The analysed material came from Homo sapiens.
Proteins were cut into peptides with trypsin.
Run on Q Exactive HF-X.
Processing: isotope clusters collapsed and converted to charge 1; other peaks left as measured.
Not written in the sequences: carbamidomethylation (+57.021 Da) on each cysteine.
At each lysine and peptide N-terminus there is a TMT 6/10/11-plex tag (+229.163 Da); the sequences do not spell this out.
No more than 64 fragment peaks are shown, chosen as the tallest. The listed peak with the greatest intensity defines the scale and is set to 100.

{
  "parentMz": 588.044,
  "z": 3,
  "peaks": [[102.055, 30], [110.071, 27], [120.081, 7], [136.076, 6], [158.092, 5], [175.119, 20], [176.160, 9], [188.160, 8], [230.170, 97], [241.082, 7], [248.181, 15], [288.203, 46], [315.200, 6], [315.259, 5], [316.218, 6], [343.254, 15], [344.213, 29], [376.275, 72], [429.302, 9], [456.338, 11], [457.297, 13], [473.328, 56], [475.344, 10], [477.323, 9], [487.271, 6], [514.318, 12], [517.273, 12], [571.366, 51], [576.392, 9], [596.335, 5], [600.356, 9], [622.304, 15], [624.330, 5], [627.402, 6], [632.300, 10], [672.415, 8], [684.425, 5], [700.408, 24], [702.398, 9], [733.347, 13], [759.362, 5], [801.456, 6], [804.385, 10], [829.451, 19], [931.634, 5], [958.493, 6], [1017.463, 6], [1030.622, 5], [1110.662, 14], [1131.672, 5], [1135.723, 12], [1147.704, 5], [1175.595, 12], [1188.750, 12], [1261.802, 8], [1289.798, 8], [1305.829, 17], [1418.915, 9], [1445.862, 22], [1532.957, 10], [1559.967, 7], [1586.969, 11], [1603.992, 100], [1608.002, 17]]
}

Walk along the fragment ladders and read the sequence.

The precursor at m/z 588.044 with charge 3+ has a neutral mass of 1761.110 Da.

Start at 19.018 (water plus a proton) and follow the y series from the C-terminus:
y1 376.275: +357.257 = K(+229.16)
y2 473.328: +97.053 = P
y4 931.634: +458.306 = possibly K(+229.16) + T
y6 1135.723: +204.089 = possibly F + G
y8 1305.829: +170.106 = possibly A + V, or G + L/I
y9 1418.915: +113.086 = L/I
Spacing between the final y ion and MH+: 343.20 = N with the terminal +229.16

b ions read from the N-terminal end; the starting point is a proton (1.007):
b1 344.213: +343.206 = N with the terminal +229.16
b2 457.297: +113.084 = L/I
b3 514.318: +57.021 = G
b4 627.402: +113.084 = L/I
b5 684.425: +57.023 = G
b7 1188.750: +504.325 = possibly F + K(+229.16)
b8 1289.798: +101.048 = T
Step from the final b ion to the whole peptide (MH+ - H2O): 454.31 = possibly K(+229.16) + P

Given the precursor mass, the b ion at 684.425 and the y ion at 931.634 break bonds that are 147.07 apart: F
Given the precursor mass, the b ion at 1188.750 and the y ion at 931.634 break bonds that are 357.26 apart: K(+229.16)

With a calculated mass of 1761.112 Da, NIGLGFKTPK is the matched peptide. The masses do not tell L from I, so that choice is not read from the ladders.

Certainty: confident
What each peak is:
120.081 immonium F
230.170 whole tag
316.218 a1
344.213 b1
376.275 y1
429.302 a2
457.297 b2
473.328 y2
514.318 b3
627.402 b4
684.425 b5
931.634 y4
1135.723 y6
1188.750 b7
1261.802 a8
1289.798 b8
1305.829 y8
1418.915 y9